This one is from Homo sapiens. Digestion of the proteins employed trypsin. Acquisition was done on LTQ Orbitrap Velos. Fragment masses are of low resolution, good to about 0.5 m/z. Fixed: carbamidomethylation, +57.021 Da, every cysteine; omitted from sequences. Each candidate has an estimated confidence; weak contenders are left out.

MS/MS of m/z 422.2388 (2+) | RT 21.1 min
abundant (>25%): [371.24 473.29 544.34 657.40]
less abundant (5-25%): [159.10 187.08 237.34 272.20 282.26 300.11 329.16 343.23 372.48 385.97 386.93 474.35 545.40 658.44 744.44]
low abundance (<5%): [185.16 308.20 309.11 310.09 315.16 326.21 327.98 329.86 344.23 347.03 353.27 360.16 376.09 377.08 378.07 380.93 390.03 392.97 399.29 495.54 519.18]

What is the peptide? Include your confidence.
VSLAPNSR (90%)

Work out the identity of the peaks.
y3	376.09
y4	473.29
y4++	237.34
y5	544.34
y6	657.40
y6++	329.16
y7	744.44
b2	187.08
b3	300.11
b4	371.24
b3-H2O	282.26
b4-H2O	353.27
a2	159.10
a3	272.20
a4	343.23
y4 isotope	474.35
y5 isotope	545.40
y6 isotope	658.44

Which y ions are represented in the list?
y3, y4, y5, y6 and y7.